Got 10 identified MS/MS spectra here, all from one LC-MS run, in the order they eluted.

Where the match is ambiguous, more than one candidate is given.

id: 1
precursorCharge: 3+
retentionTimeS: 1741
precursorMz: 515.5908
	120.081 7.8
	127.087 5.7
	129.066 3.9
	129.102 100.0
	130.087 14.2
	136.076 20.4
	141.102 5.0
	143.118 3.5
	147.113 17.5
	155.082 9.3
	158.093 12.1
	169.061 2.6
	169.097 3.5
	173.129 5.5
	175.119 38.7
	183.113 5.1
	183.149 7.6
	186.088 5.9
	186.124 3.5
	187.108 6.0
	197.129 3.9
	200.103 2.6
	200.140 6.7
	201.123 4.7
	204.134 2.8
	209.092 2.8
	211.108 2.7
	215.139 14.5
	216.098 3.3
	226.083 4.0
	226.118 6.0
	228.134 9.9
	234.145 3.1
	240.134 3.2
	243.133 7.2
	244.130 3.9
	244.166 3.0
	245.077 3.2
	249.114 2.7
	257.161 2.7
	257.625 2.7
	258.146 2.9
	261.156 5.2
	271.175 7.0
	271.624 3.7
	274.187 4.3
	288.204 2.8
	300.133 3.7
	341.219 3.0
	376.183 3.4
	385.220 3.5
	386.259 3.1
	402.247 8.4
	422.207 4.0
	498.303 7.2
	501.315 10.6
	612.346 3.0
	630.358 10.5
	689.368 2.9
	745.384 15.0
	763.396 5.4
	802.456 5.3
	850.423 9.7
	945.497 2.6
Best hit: KEM[Oxidation]HGSLDEVQVR at M+1
How sure: confident, 98%
Matched intensity: 25% | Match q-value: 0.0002 | Taxon: Treponema denticola | Measured neutral mass: 1543.751 Da (M+1 peak)
Assigned peaks: 175.119 [y1], 274.187 [y2], 402.247 [y3], 501.315 [y4], 630.358 [y5], 745.384 [y6], 945.497 [y8], 258.146 [b2], 271.624 [b4++], 300.133 [b5++], 158.093 [y1-NH3], 257.161 [y2-NH3], 385.220 [y3-NH3], 612.346 [y5-H2O], 240.134 [b2-H2O]

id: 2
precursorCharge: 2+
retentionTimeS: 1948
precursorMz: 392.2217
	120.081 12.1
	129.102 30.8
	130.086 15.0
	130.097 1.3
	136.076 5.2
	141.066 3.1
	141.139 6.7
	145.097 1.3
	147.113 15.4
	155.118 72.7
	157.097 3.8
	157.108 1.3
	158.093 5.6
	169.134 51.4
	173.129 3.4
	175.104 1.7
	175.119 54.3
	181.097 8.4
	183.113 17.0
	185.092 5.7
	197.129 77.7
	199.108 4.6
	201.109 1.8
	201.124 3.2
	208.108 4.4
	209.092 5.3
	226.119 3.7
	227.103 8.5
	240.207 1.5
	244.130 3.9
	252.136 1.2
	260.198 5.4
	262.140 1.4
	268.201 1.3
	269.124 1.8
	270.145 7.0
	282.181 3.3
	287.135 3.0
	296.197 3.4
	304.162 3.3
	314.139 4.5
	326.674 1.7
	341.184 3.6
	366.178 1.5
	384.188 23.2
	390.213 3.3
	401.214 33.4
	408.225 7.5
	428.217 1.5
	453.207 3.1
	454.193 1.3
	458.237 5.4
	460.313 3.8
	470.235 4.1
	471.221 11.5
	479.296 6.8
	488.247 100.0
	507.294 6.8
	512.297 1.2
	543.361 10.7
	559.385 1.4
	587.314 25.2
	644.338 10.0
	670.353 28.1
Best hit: [Delta:H(2)C(2)]-LGVSPER
How sure: fairly confident, 85%
Matched intensity: 63% | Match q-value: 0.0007 | Taxon: Treponema denticola | Measured neutral mass: 782.429 Da
Assigned peaks: 175.119 [y1], 304.162 [y2], 401.214 [y3], 488.247 [y4], 587.314 [y5], 644.338 [y6], 197.129 [b2], 296.197 [b3], 157.108 [y1-H2O], 158.093 [y1-NH3], 287.135 [y2-NH3], 384.188 [y3-NH3], 470.235 [y4-H2O], 471.221 [y4-NH3], 169.134 [a2], 268.201 [a3], 129.102 [int(GV-CO)], 157.097 [int(GV)], 185.092 [int(SP)], 199.108 [int(PE-CO)], 209.092 [int(PE-H2O)], 226.119 [int(GVS-H2O)], 227.103 [int(PE)], 244.130 [int(GVS)], 341.184 [int(GVSP)]

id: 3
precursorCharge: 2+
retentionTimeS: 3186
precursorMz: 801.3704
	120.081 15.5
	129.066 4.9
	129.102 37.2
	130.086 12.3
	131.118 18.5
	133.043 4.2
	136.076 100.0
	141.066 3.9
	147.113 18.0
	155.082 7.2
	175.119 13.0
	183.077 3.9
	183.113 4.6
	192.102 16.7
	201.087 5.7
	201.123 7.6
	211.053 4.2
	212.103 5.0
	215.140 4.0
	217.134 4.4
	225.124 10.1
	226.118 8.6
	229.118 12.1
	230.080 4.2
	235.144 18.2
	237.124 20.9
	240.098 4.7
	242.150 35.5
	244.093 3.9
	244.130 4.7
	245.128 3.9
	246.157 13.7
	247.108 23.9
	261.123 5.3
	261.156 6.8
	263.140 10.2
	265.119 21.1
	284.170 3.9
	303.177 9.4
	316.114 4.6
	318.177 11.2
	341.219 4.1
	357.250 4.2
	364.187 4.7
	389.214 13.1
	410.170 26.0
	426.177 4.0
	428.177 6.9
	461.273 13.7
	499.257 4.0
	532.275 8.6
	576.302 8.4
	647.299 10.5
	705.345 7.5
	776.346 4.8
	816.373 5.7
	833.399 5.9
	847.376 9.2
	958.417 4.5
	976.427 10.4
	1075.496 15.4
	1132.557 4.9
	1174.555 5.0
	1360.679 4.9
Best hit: YTYVVEAEDE[Methyl]AGNK
How sure: fairly confident, 90%
Matched intensity: 62% | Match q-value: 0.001 | Taxon: Treponema denticola | Measured neutral mass: 1600.726 Da
Assigned peaks: 147.113 [y1], 261.156 [y2], 318.177 [y3], 389.214 [y4], 532.275 [y5], 647.299 [y6], 776.346 [y7], 847.376 [y8], 976.427 [y9], 1075.496 [y10], 1174.555 [y11], 265.119 [b2], 428.177 [b3], 129.102 [y1-H2O], 130.086 [y1-NH3], 244.130 [y2-NH3], 958.417 [y9-H2O], 247.108 [b2-H2O], 410.170 [b3-H2O], 237.124 [a2], 129.066 [int(AG)], 183.077 [int(EA-H2O)], 201.087 [int(EA)], 201.123 [int(VE-CO)], 229.118 [int(VE)], 235.144 [int(YV-CO)], 263.140 [int(YV)], 316.114 [int(AED)], 364.187 [int(TYV)], 136.076 [imm Y]

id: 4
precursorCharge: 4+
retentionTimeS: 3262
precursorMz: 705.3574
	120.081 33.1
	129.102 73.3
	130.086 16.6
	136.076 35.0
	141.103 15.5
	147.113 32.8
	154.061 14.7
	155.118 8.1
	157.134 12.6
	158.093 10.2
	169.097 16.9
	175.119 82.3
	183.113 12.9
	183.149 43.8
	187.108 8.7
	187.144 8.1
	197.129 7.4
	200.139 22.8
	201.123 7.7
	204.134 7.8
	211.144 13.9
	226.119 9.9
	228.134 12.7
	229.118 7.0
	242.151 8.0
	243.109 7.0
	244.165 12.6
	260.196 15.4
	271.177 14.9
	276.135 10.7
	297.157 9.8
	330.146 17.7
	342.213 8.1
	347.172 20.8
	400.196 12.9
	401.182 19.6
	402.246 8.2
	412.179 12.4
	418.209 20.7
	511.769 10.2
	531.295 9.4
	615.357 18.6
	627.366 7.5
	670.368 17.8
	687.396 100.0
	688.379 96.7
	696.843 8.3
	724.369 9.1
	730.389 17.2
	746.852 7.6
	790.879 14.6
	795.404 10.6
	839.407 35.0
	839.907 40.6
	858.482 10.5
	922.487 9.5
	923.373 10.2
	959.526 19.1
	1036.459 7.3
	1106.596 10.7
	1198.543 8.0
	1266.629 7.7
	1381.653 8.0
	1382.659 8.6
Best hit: QNLKEQAIDVPAQDC[Carbamidomethyl]FTKDNVQVR at M+2
How sure: confident, 98%
Matched intensity: 31% | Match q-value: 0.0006 | Taxon: Treponema denticola | Measured neutral mass: 2817.400 Da (M+2 peak)
Assigned peaks: 175.119 [y1], 402.246 [y3], 615.357 [y5], 730.389 [y6], 858.482 [y7], 959.526 [y8], 1106.596 [y9], 1266.629 [y10], 1381.653 [y11], 790.879 [y13++], 839.407 [y14++], 243.109 [b2], 158.093 [y1-NH3], 746.852 [y12-NH3++], 724.369 [b6-NH3], 795.404 [b7-NH3], 511.769 [b9-H2O++], 297.157 [int(PAQ)], 120.081 [imm F], 839.907 [y14++ isotope], 1382.659 [y11 isotope]

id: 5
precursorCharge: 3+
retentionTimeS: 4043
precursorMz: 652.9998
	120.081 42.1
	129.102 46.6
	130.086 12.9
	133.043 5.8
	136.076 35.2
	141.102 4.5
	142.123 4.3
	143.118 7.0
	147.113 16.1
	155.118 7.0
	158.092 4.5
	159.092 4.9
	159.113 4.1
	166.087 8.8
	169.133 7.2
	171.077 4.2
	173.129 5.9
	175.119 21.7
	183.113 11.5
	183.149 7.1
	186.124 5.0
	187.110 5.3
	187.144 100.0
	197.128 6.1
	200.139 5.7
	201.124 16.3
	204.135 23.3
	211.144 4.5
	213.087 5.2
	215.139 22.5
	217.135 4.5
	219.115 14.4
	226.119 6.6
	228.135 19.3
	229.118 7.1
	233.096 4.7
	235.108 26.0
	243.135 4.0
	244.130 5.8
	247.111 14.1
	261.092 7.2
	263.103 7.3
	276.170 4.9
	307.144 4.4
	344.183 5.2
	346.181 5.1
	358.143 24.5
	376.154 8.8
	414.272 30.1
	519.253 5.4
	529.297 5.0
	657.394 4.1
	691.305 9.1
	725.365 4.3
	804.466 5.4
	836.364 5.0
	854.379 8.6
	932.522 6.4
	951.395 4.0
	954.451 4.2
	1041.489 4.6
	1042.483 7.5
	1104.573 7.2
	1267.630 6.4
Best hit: TIEVM[Oxidation]VYGDGAFKDPIGK at M+1
How sure: confident, 99%
Matched intensity: 68% | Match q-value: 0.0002 | Taxon: Treponema denticola | Measured neutral mass: 1955.978 Da (M+1 peak)
Assigned peaks: 147.113 [y1], 204.135 [y2], 159.113 [y3++], 414.272 [y4], 529.297 [y5], 657.394 [y6], 804.466 [y7], 932.522 [y9], 1104.573 [y11], 1267.630 [y12], 215.139 [b2], 344.183 [b3], 129.102 [y1-H2O], 130.086 [y1-NH3], 186.124 [y2-H2O], 187.110 [y2-NH3], 197.128 [b2-H2O], 187.144 [a2], 183.149 [int(PI-CO)], 201.124 [int(EV-CO)], 211.144 [int(PI)], 213.087 [int(DP)], 219.115 [int(AF)], 229.118 [int(EV)], 243.135 [int(IE)], 244.130 [int(KD)], 247.111 [int(VM[Oxidation])], 276.170 [int(FK)], 346.181 [int(VM[Oxidation]V)], 358.143 [int(EVM[Oxidation]-H2O)], 376.154 [int(EVM[Oxidation])], 120.081 [imm F], 136.076 [imm Y]

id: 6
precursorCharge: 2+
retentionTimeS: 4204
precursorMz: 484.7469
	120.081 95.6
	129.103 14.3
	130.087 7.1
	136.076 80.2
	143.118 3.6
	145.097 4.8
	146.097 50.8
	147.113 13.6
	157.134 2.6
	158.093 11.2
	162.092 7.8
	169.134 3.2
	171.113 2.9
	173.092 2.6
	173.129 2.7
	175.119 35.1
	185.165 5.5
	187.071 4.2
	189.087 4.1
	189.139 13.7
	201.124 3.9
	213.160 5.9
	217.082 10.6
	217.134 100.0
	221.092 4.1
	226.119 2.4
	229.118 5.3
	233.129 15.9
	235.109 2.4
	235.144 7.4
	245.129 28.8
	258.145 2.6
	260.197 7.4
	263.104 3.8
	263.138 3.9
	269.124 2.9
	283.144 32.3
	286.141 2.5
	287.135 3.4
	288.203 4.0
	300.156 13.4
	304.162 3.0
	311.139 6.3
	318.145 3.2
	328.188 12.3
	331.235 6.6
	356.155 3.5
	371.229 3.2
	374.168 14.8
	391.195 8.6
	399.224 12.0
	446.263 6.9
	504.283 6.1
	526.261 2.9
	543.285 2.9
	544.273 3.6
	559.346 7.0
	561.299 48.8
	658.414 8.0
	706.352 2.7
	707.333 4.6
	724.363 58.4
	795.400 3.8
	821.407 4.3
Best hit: [Delta:H(2)C(2)]-FAYGISER
How sure: fairly confident, 85%
Matched intensity: 70% | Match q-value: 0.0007 | Taxon: Treponema denticola | Measured neutral mass: 967.479 Da
Assigned peaks: 175.119 [y1], 304.162 [y2], 391.195 [y3], 504.283 [y4], 561.299 [y5], 724.363 [y6], 795.400 [y7], 245.129 [b2], 158.093 [y1-NH3], 287.135 [y2-NH3], 374.168 [y3-NH3], 543.285 [y5-H2O], 544.273 [y5-NH3], 706.352 [y6-H2O], 707.333 [y6-NH3], 146.097 [a1], 217.134 [a2], 143.118 [int(GI-CO)], 171.113 [int(GI)], 173.129 [int(IS-CO)], 189.087 [int(SE-CO)], 201.124 [int(IS)], 217.082 [int(SE)], 221.092 [int(YG)], 235.109 [int(AY)], 258.145 [int(GIS)], 120.081 [imm F], 136.076 [imm Y]

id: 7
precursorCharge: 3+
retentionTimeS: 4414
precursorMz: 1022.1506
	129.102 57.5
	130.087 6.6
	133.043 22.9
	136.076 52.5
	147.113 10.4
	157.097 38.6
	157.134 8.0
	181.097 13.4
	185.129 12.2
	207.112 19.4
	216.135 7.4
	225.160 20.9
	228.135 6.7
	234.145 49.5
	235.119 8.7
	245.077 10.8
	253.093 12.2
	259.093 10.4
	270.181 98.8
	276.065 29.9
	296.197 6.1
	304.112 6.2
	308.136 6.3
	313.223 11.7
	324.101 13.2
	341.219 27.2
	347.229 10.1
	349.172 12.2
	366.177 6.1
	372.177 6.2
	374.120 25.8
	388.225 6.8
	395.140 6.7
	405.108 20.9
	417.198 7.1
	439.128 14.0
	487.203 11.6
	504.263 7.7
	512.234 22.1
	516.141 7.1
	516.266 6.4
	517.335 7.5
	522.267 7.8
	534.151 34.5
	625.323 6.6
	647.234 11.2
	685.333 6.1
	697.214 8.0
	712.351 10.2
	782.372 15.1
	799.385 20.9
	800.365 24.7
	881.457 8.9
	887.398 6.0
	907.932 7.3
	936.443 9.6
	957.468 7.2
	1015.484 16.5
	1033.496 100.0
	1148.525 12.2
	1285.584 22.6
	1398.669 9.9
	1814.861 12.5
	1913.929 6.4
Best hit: GVLAYC[Carbamidomethyl]DEEIVSTDIIHDPHSSIYDSK at M+1
How sure: confident, 99%
Matched intensity: 83% | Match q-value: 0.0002 | Taxon: Treponema denticola | Measured neutral mass: 3063.430 Da (M+1 peak)
Assigned peaks: 147.113 [y1], 234.145 [y2], 349.172 [y3], 512.234 [y4], 625.323 [y5], 712.351 [y6], 799.385 [y7], 936.443 [y8], 1033.496 [y9], 1148.525 [y10], 1285.584 [y11], 1398.669 [y12], 1814.861 [y16], 907.932 [y16++], 1913.929 [y17], 957.468 [y17++], 157.097 [b2], 270.181 [b3], 341.219 [b4], 130.087 [y1-NH3], 216.135 [y2-H2O], 1015.484 [y9-H2O], 129.102 [a2], 313.223 [a4], 157.134 [int(LA-CO)], 185.129 [int(LA)], 235.119 [int(PH)], 245.077 [int(DE)], 253.093 [int(HD)], 259.093 [int(EE)], 276.065 [int(C[Carbamidomethyl]D)], 304.112 [int(STD)], 324.101 [int(YC[Carbamidomethyl])], 366.177 [int(IHD)], 372.177 [int(EEI)], 374.120 [int(DEE)], 395.140 [int(AYC[Carbamidomethyl])], 405.108 [int(C[Carbamidomethyl]DE)], 417.198 [int(STDI)], 439.128 [int(YC[Carbamidomethyl]D)], 487.203 [int(DEEI)], 522.267 [int(PHSSI)], 534.151 [int(C[Carbamidomethyl]DEE)], 685.333 [int(PHSSIY)], 133.043 [imm C(cam)], 136.076 [imm Y]

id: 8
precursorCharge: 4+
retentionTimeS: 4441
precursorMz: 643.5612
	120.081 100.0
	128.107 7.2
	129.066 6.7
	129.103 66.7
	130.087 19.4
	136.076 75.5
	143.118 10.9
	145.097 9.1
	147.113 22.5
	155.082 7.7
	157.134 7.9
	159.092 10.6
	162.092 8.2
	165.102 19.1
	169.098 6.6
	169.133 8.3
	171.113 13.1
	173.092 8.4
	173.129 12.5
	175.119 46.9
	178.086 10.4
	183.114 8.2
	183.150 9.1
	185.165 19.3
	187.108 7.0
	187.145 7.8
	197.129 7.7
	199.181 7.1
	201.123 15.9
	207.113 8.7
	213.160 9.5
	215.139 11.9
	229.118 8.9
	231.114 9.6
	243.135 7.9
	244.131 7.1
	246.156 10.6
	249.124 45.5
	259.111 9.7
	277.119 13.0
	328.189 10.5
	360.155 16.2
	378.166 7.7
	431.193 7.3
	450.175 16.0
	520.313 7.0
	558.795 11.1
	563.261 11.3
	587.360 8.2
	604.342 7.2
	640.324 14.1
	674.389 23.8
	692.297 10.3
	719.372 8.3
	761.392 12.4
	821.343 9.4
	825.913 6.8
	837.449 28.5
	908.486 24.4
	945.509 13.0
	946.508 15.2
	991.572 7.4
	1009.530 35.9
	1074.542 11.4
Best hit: RGSTIVYTTHYLEEVEELC[Carbamidomethyl]DR at M+1
How sure: fairly confident, 90%
Matched intensity: 21% | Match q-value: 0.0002 | Taxon: Treponema denticola | Measured neutral mass: 2570.216 Da (M+1 peak)
Assigned peaks: 175.119 [y1], 450.175 [y3], 563.261 [y4], 692.297 [y5], 821.343 [y6], 558.795 [b10++], 640.324 [b11++], 761.392 [b13++], 825.913 [b14++], 136.076 [imm Y]

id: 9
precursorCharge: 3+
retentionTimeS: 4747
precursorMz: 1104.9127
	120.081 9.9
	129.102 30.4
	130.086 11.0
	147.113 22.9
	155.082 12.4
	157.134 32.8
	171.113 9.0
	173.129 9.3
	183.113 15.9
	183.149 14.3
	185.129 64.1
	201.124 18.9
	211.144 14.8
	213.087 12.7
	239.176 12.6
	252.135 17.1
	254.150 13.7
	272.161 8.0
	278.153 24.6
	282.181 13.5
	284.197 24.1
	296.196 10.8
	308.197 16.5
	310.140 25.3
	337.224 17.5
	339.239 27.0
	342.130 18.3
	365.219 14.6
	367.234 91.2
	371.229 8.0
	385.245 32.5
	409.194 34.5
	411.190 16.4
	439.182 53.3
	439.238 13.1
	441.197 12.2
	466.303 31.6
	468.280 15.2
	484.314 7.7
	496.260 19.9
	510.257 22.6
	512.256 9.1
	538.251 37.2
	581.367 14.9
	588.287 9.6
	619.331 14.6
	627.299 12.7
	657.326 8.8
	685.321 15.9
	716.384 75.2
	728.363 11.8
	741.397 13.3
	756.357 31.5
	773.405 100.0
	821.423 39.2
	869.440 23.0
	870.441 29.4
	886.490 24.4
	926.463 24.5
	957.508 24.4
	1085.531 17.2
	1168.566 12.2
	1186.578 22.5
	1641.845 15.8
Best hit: ALVTVPLKELC[Carbamidomethyl]ESQTPPDEVFAIGPPIMMK at M+2
How sure: fairly confident, 90%
Matched intensity: 76% | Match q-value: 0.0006 | Taxon: Treponema denticola | Measured neutral mass: 3311.716 Da (M+2 peak)
Assigned peaks: 147.113 [y1], 278.153 [y2], 409.194 [y3], 619.331 [y5], 716.384 [y6], 773.405 [y7], 886.490 [y8], 1641.845 [y15], 821.423 [y15++], 185.129 [b2], 284.197 [b3], 385.245 [b4], 484.314 [b5], 581.367 [b6], 129.102 [y1-H2O], 130.086 [y1-NH3], 367.234 [b4-H2O], 466.303 [b5-H2O], 157.134 [a2], 155.082 [int(GP)], 171.113 [int(IG)], 173.129 [int(VT-CO)], 183.113 [int(VT-H2O)], 183.149 [int(PL-CO)], 201.124 [int(VT)], 211.144 [int(PL)], 213.087 [int(PD)], 252.135 [int(GPP)], 308.197 [int(PPI)], 310.140 [int(PPD)], 339.239 [int(PLK)], 342.130 [int(PDE)], 365.219 [int(IGPP)], 371.229 [int(LKE)], 411.190 [int(TPPD)], 439.182 [int(PPDE)], 439.238 [int(PPIM)], 441.197 [int(PDEV)], 468.280 [int(PLKE)], 538.251 [int(PPDEV)], 685.321 [int(PPDEVF)], 741.397 [int(PLKELC[Carbamidomethyl])], 120.081 [imm F]

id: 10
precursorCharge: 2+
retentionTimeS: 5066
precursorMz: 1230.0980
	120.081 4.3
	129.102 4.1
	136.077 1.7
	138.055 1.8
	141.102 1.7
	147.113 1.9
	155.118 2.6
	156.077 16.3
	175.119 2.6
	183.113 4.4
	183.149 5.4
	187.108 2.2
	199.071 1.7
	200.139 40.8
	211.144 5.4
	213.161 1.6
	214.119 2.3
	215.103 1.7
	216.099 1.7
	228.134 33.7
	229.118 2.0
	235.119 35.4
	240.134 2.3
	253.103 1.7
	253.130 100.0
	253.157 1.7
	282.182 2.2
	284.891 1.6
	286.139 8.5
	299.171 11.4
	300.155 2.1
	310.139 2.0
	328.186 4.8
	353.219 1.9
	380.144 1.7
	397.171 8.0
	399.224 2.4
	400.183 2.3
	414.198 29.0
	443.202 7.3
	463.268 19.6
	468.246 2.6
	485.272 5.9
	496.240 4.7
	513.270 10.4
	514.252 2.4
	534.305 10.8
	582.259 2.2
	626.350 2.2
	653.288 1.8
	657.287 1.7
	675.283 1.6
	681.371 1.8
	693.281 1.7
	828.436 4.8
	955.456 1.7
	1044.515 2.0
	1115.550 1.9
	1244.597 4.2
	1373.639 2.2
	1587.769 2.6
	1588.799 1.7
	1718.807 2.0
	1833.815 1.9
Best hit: NIADVLDMTIEEASEFFAPIPH
How sure: confident, 99%
Matched intensity: 86% | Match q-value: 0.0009 | Taxon: Treponema denticola | Measured neutral mass: 2458.181 Da | Specificity: one end was not made by the enzyme
Assigned peaks: 156.077 [y1], 253.130 [y2], 463.268 [y4], 534.305 [y5], 681.371 [y6], 828.436 [y7], 1044.515 [y9], 1115.550 [y10], 1244.597 [y11], 1373.639 [y12], 1587.769 [y14], 1718.807 [y15], 228.134 [b2], 299.171 [b3], 414.198 [b4], 513.270 [b5], 626.350 [b6], 235.119 [y2-H2O], 397.171 [b4-NH3], 496.240 [b5-NH3], 955.456 [b9-H2O], 200.139 [a2], 485.272 [a5], 183.149 [int(PI-CO)], 187.108 [int(DV-CO)], 211.144 [int(PI)], 213.161 [int(VL)], 215.103 [int(DV)], 229.118 [int(LD)], 282.182 [int(API)], 286.139 [int(ADV)], 300.155 [int(IAD)], 328.186 [int(DVL)], 399.224 [int(IADV)], 120.081 [imm F]

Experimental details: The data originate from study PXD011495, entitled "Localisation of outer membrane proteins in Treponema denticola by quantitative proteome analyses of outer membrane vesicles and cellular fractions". The sample is from Treponema denticola ATCC 35405. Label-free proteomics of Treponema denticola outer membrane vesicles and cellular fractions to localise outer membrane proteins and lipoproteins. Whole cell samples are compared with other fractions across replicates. Sample details: strain: ATCC 35405. Proteolysis: trypsin. For these measurements the instrument was Q Exactive and fragmentation was done by HCD.